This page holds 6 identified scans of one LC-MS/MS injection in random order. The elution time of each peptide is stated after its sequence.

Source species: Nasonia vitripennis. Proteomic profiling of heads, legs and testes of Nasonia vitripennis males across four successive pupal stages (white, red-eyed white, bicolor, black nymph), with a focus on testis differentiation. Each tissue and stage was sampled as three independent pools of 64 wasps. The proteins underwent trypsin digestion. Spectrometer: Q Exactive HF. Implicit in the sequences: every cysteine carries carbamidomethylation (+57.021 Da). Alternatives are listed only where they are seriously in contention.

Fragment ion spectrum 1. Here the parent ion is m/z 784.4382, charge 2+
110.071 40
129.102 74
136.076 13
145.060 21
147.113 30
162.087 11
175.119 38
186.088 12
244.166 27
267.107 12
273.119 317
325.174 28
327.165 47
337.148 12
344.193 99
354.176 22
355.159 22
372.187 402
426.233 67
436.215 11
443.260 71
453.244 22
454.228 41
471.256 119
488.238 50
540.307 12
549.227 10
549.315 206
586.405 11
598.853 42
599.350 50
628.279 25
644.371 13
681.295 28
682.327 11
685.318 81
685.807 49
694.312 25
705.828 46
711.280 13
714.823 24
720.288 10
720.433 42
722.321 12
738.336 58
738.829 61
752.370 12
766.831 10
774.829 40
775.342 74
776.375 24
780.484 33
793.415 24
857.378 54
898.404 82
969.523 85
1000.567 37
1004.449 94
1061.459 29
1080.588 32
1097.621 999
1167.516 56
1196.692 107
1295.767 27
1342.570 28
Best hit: SGQVVPGYGHAVLRK
Conf.: secure
Fragment ions: y10 at 1097.621 | b4 at 372.187 | b3 at 273.119 | y10++ at 549.315 | b5 at 471.256 | y11 at 1196.692 | a4 at 344.193 | y1-H2O at 129.102 | a5 at 443.260 | y11++ iso1 at 599.350 | y11++ at 598.853 | b5-NH3 at 454.228 | imm H at 110.071 | y9 at 1000.567 | y7 at 780.484 | y10-NH3 at 1080.588 | y1 at 147.113 | y12 at 1295.767 | b4-NH3 at 355.159 | b5-H2O at 453.244 | b4-H2O at 354.176 | b2 at 145.060 | imm Y at 136.076 | internal GQ at 186.088 | y5 at 586.405
Elution time: 27.8 minutes

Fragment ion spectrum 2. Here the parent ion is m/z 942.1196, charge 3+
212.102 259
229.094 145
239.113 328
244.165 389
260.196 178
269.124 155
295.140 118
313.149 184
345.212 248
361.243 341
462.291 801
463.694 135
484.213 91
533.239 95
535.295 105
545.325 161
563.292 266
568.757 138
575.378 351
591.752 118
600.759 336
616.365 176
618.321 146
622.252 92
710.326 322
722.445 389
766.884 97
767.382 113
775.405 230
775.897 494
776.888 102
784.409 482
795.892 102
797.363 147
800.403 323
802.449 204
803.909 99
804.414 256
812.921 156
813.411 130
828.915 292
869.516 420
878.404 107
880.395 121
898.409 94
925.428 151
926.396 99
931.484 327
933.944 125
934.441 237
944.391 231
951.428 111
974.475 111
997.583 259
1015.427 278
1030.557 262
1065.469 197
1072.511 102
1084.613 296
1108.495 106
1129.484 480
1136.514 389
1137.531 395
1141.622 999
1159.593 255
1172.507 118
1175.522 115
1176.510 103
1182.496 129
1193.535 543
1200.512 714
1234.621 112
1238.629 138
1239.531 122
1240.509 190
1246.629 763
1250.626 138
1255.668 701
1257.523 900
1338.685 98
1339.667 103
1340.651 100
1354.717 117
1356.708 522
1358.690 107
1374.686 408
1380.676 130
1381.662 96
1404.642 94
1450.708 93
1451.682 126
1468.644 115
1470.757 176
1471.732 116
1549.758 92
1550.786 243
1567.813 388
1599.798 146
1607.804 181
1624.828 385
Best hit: HTGPGIM(+15.99)SM(+15.99)ANAGPNTNGSQFFITTIK
Conf.: secure
Fragment ions: y10 at 1141.622 | b13 at 1257.523 | y4 at 462.291 | b12 at 1200.512 | y11 at 1255.668 | b13-CH4SO at 1193.535 | y12 at 1356.708 | y14-NH3++ at 775.897 | y14++ at 784.409 | b11 at 1129.484 | y7 at 869.516 | y6 at 722.445 | b12-CH4SO at 1136.514 | y14 at 1567.813 | y15 at 1624.828 | y5 at 575.378 | y3 at 361.243 | b12++ at 600.759 | b2 at 239.113 | b7 at 710.326 | y9 at 1084.613 | b10 at 1015.427 | b6 at 563.292 | y8 at 997.583 | internal PN at 212.102 | y15-NH3++ at 804.414 | y14-NH3 at 1550.786 | b9 at 944.391 | y14-H2O++ at 775.405 | b13-NH3 at 1240.509 | internal PNT at 313.149 | y15-NH3 at 1607.804 | y2 at 260.196 | y13 at 1470.757 | y15++ at 812.921 | internal GPN at 269.124 | b8 at 797.363 | y11-NH3 at 1238.629 | b9-H2O++ at 463.694 | b12-H2O at 1182.496 | b13-H2O at 1239.531 | b9-CH4SO at 880.395 | internal PNT-H2O at 295.140 | b12-H2O++ at 591.752 | b15 at 1468.644 | b10-CH4SO at 951.428 | a6 at 535.295 | b9-H2O at 926.396 | y15-H2O++ at 803.909 | y12-H2O at 1338.685 | internal PNTNG at 484.213
Elution time: 62.1 minutes

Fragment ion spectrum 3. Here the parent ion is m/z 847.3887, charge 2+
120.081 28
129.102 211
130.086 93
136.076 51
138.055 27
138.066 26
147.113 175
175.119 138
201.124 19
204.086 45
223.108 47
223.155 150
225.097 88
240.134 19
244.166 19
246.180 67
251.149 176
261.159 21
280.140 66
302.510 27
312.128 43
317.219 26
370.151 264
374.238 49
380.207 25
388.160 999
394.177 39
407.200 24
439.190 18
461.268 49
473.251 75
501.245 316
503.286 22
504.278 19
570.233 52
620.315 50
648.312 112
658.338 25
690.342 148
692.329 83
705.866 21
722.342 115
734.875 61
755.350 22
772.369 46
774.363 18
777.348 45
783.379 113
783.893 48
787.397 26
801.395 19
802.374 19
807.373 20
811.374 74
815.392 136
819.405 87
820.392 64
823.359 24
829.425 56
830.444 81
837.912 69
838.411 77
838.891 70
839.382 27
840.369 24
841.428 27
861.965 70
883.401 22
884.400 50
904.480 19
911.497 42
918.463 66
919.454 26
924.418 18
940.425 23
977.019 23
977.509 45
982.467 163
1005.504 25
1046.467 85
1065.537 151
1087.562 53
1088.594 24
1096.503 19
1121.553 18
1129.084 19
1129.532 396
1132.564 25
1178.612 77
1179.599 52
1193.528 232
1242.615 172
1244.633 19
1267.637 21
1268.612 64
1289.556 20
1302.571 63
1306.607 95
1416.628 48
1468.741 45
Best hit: SYHIFYQM(+15.99)M(+15.99)SGAVK
Conf.: secure
Fragment ions: b3 at 388.160 | y10-CH4SO at 1129.532 | b4 at 501.245 | b3-H2O at 370.151 | y10 at 1193.528 | y1-H2O at 129.102 | y1 at 147.113 | y11-CH4SO at 1242.615 | y9-CH4SO at 982.467 | y12-CH4SO++ at 690.342 | parent-CH4SO++ at 815.392 | y12++ at 722.342 | a6 at 783.379 | b5 at 648.312 | y11 at 1306.607 | y1-NH3 at 130.086 | y8-CH4SO at 819.405 | y9 at 1046.467 | a4 at 473.251 | b6 at 811.374 | y2 at 246.180 | imm Y at 136.076 | a5 at 620.315 | y4 at 374.238 | y5 at 461.268 | a2 at 223.108 | imm F at 120.081 | y3 at 317.219 | y8 at 883.401 | y7 at 755.350
Elution time: 40.4 minutes

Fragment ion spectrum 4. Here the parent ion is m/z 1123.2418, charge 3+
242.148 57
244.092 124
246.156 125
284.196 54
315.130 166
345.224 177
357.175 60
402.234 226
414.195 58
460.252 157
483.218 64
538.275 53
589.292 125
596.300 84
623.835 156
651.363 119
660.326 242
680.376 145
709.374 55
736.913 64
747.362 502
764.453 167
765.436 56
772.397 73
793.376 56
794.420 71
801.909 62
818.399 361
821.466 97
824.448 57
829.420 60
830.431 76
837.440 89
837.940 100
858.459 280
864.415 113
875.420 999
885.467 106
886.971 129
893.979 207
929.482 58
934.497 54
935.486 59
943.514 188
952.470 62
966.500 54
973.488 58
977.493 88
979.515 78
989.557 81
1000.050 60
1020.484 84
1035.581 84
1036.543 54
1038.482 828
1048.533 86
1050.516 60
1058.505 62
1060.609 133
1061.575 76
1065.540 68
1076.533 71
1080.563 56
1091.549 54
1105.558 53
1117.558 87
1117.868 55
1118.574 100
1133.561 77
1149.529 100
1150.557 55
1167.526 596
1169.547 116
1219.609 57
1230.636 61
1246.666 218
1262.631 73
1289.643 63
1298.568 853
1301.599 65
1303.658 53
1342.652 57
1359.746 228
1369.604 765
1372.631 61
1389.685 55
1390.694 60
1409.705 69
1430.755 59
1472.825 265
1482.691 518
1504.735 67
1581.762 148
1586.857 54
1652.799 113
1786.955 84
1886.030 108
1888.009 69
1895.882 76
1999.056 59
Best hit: ILGVHMIGPAAGELINEAVLAMEYGASAEDVAR
Conf.: secure
Fragment ions: y9 at 875.420 | y12 at 1298.568 | y10 at 1038.482 | y13 at 1369.604 | y11 at 1167.526 | y14 at 1482.691 | y7 at 747.362 | y8 at 818.399 | b17++ at 858.459 | b15 at 1472.825 | y6 at 660.326 | b14 at 1359.746 | b8-H2O++ at 402.234 | b13 at 1246.666 | b18++ at 893.979 | b19++ at 943.514 | y3 at 345.224 | b7 at 764.453 | internal NEA at 315.130 | y4 at 460.252 | b13++ at 623.835 | y15 at 1581.762 | b14++ at 680.376 | b11 at 1060.609 | y2 at 246.156 | y5 at 589.292 | internal NE at 244.092 | b6 at 651.363 | y16 at 1652.799 | b19 at 1886.030 | b18-NH3++ at 885.467 | y11-H2O at 1149.529 | b8 at 821.466 | parent-NH3+++ at 1117.558 | y10-H2O at 1020.484 | b21++ at 1035.581 | b18 at 1786.955 | b10 at 989.557 | y18 at 1895.882 | b15++ at 736.913 | b20++ at 1000.050 | internal INE at 357.175 | internal NEAV at 414.195 | b16 at 1586.857 | b19-H2O++ at 934.497 | b3 at 284.196
Elution time: 90.9 minutes

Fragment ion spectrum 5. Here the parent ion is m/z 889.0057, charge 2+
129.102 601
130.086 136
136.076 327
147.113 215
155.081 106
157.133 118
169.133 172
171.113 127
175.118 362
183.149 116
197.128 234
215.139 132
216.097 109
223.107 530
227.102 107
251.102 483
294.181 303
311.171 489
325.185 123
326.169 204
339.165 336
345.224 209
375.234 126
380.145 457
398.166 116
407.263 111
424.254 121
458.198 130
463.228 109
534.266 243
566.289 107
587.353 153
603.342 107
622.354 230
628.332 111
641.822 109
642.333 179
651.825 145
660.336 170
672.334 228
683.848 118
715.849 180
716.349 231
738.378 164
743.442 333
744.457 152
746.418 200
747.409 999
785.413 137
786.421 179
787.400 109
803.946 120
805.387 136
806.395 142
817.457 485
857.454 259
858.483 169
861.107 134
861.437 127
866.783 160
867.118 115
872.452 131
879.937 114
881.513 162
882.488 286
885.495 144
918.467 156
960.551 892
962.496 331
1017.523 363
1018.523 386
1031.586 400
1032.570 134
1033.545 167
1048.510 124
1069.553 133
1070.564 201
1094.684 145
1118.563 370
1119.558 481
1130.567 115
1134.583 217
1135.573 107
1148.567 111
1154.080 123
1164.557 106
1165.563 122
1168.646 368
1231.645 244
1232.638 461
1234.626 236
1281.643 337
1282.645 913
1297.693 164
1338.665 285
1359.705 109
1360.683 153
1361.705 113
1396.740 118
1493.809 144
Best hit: LGLPVEHAPQISQLFK
Conf.: secure
Fragment ions: y13++ at 747.409 | y8 at 960.551 | y1-H2O at 129.102 | b8 at 817.457 | y9 at 1031.586 | y10 at 1168.646 | y2 at 294.181 | internal PVEHA at 534.266 | y5 at 622.354 | y1 at 147.113 | internal PVE at 326.169 | b7 at 746.418 | y11 at 1297.693 | y13 at 1493.809 | y1-NH3 at 130.086 | b2 at 171.113 | y14++ at 803.946 | y3 at 407.263 | internal PVEH at 463.228
Elution time: 77.0 minutes

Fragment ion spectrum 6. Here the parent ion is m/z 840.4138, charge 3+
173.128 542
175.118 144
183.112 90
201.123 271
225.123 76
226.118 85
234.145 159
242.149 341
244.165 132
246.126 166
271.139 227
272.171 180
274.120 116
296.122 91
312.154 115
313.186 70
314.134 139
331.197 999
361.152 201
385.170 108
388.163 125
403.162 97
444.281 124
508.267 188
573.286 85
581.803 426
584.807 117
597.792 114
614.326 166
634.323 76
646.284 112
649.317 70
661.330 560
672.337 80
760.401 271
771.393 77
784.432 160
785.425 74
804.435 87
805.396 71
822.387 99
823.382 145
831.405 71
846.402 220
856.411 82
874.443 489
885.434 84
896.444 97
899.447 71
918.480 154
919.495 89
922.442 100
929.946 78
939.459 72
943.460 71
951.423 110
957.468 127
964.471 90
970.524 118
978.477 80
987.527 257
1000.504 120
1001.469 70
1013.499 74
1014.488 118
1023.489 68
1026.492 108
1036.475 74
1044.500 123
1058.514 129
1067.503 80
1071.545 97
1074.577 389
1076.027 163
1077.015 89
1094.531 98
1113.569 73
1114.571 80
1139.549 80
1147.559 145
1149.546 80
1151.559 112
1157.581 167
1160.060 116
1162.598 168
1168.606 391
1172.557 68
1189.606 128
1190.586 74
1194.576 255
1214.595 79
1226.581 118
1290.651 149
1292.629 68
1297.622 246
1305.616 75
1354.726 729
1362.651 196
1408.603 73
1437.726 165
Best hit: TVCIEKDPTLGGTCLNVGCIPSK
Conf.: secure
Fragment ions: y3 at 331.197 | y6 at 661.330 | a2 at 173.128 | y8 at 874.443 | b2 at 201.123 | y7 at 760.401 | y9 at 987.527 | internal NVG at 271.139 | b7 at 846.402 | b3 at 361.152 | y13 at 1362.651 | b10 at 1157.581 | y2 at 234.145 | y10 at 1147.559 | internal DPT at 314.134 | internal CLN at 388.163 | y4 at 444.281 | b9 at 1044.500 | y19-H2O++ at 1014.488 | y21++ at 1160.060 | y21-NH3++ at 1151.559 | b9-H2O at 1026.492 | internal CIE at 403.162 | internal DPT-H2O at 296.122 | b2-H2O at 183.112 | b11 at 1214.595 | b17++ at 929.946 | y12 at 1305.616 | b8 at 943.460 | y3-H2O at 313.186 | y19++ at 1023.489
Elution time: 62.0 minutes